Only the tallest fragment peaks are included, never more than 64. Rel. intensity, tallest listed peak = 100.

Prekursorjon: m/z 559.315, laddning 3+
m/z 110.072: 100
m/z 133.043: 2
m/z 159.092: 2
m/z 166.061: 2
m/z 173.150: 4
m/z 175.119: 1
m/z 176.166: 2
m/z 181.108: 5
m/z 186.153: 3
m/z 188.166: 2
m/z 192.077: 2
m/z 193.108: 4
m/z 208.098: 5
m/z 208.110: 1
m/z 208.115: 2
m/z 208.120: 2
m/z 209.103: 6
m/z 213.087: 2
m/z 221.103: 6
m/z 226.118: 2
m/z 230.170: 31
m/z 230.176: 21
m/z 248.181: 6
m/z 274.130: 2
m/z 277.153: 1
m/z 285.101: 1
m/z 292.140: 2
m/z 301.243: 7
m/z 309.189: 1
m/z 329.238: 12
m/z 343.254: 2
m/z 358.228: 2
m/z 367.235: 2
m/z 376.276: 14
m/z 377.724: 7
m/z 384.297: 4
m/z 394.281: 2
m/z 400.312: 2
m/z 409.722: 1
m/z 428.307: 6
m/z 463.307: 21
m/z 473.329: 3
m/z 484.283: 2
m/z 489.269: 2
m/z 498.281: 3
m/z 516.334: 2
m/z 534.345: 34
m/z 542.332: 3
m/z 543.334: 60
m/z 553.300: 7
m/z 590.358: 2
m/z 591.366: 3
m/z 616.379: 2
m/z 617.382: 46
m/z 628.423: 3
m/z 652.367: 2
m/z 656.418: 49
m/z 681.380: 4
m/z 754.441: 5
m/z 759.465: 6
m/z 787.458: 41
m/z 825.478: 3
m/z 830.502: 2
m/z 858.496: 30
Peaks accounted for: y1 +K(tmt) 376.276; y2 +S 463.307; y3 +A 534.345; y4 +M(ox) 681.380; y5^2+ +H 409.722; b1 +(tmt)-V 329.238; b2 +V 428.307; b3 +D 543.334; b4 +L 656.418; b5 +M 787.458; b6 +A 858.496; b7^2+ +H 498.281; y3-H2O 516.334; y4-CH4SO 617.382; y5-CH4SO 754.441; y5-CH4SO^2+ 377.724; y6-CH4SO 825.478; a1 301.243; a2 400.312; a4 628.423; a5 759.465; a6 830.502; internal-AH-CO 181.108; internal-AH 209.103; internal-HM(ox) 285.101; immonium H 110.072; tag ion 230.170
First choice: (tmt)-VVDLMAHM(ox)ASK(tmt) (99%)
Theoretical neutral mass: 1674.9203 Da
Share of listed intensity explained: 81%
Backbone bonds with an ion: 10 of 10
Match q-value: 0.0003
Protein match: Glyceraldehyde-3-phosphate dehydrogenase (GAPDH, P04406)
Protein's organism: Homo sapiens
Neutral mass: 1674.923 Da
Order taken from the database: none

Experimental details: Organism(s): Homo sapiens. Recorded for this sample: run type: fraction series; material: cells; fraction: 6. Proteins were cut into peptides with trypsin. Instrument: Q Exactive HF, HCD.